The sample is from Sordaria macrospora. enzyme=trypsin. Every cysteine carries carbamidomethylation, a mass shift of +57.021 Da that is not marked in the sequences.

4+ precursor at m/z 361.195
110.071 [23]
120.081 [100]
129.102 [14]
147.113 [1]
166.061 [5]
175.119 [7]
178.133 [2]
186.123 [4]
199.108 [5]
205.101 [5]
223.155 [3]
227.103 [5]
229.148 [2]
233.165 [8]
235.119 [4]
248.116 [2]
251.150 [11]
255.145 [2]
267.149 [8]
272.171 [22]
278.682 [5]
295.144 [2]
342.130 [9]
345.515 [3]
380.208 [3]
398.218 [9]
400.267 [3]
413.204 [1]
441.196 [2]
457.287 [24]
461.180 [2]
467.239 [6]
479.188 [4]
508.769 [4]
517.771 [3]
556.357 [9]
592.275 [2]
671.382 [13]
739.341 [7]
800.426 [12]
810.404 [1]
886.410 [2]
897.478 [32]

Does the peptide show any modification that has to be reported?
Nope.

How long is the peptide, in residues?
A total of 12 residues.

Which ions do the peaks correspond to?
175.12: y1 +R
272.17: y2 +P
400.27: y3 +K
457.29: y4 +G
229.15: y4^2
556.36: y5 +V
278.68: y5^2
186.12: y5^3
671.38: y6 +D
800.43: y7 +E
897.48: y8 +P
517.77: y9^2 +H
345.52: y9^3
295.14: b2 +FF
886.41: b7
255.15: y2-17
508.77: y9-18^2
267.15: a2
199.11: internal-PE-28
223.16: internal-LH-28
227.10: internal-PE
235.12: internal-HP
251.15: internal-LH
342.13: internal-PED
398.22: internal-FLH
441.20: internal-PEDV
479.19: internal-HPED
110.07: Imm-H
120.08: Imm-F

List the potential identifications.
1) FFLHPEDVGKPR | very high, 99%

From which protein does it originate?
Ubiquitin-activating enzyme E1 1 (SMACR_01774, A0A8S9A3E3), residues 94 to 105 (not unique: other genes encoding it, 1).

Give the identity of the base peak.
m/z 120.081 is labelled Imm-F, which refers to the immonium ion of phenylalanine.

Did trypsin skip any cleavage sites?
Missed sites: 0.